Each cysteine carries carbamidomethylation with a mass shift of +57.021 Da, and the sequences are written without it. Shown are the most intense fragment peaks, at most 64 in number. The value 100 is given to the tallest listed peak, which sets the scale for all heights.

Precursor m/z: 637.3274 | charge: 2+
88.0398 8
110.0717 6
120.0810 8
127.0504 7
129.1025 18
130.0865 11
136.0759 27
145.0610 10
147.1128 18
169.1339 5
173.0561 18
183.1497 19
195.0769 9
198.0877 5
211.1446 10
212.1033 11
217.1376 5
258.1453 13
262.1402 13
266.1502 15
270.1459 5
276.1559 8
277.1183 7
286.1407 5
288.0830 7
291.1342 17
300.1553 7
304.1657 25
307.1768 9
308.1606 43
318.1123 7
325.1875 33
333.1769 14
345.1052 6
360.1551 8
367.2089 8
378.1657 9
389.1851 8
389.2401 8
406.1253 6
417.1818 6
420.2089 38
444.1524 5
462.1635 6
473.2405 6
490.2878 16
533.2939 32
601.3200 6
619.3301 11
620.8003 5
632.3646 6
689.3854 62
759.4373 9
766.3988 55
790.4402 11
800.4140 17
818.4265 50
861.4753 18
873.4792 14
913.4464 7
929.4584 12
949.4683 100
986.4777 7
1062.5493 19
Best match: NPIMEGVLSADK
Match confidence: 0.99
Next best: nothing close
Mods: none | Chemical formula: C54H92N14O19S | Theoretical neutral mass: 1272.6384 Da | Precursor mass error: +1.5 ppm | Matched intensity: 56% | Cleavages seen: 10 of 11 | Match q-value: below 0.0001 | Measured neutral mass: 1272.640 Da
Peak assignments: {"y1": 147.1128, "y2": 262.1402, "y3": 333.1769, "y4": 420.2089, "y5": 533.2939, "y6": 632.3646, "y7": 689.3854, "y8": 818.4265, "y9": 949.4683, "y10": 1062.5493, "b2": 212.1033, "b3": 325.1875, "y1-H2O": 129.1025, "y1-NH3": 130.0865, "y8-H2O": 800.4140, "b2-NH3": 195.0769, "b3-H2O": 307.1768, "b3-NH3": 308.1606, "int. PI-CO": 183.1497, "int. PI": 211.1446, "int. EGV": 286.1407, "int. MEG": 318.1123, "int. MEGV": 417.1818, "D immonium": 88.0398}
Probable co-eluting peptide: DGDGYFETIEK/2 at m/z 637.28, with b2 173.0561, y2 276.1559, b3 288.0830, b4 345.1052, y3 389.2401, y4 490.2878, y5 619.3301, y6 766.3988, y7 929.4584, y8 986.4777

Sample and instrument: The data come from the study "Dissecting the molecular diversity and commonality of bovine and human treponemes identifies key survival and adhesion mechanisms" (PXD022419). The sample: organism: Treponema phagedenis; material: cell pellet. Proteolysis was carried out with trypsin. Acquired on Q Exactive.